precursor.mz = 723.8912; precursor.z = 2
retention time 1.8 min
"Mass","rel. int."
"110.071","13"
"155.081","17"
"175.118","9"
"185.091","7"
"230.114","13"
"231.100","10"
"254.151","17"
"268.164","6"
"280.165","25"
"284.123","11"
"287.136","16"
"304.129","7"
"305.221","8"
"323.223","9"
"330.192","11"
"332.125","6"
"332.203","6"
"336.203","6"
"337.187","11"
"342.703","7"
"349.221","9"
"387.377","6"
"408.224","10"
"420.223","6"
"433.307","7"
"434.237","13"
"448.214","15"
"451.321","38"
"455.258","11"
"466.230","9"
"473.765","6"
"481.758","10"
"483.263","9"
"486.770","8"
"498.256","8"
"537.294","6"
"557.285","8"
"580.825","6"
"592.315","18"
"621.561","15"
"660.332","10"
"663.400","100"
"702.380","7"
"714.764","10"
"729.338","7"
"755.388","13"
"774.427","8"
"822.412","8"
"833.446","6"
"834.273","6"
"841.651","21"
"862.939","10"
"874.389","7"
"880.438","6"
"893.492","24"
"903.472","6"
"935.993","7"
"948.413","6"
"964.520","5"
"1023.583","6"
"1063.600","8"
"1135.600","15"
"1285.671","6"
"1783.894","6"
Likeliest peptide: TQGPVATEPDK(+304.21) [99%]
Mods: a TMTpro tag on K11; Chemical formula: C56[13C]7H104N14[15N]2O22; Precursor mass error: -0.6 ppm; Explained intensity: 37%; Backbone bonds with an ion: 7 of 10; Protein: Microtubule-associated protein 6 (MAP6, Q96JE9); Protein positions: 451-461; Measured neutral mass: 1445.768 Da
Peaks accounted for:
- b2, 230.114
- internal GPV, 254.151
- internal PVA, 268.164
- b3, 287.136
- y1, 451.321
- b5-NH3, 466.230
- y6-H2O++, 473.765
- b5, 483.263
- internal PVATE, 498.256
- y8++, 580.825
- y3, 663.400
- y4-H2O, 774.427
- y5, 893.492
- y6, 964.520
- y7, 1063.600

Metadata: Species sampled: Homo sapiens. Peptides were generated by digestion with trypsin. Note that the data were acquired on Orbitrap Astral with HCD fragmentation.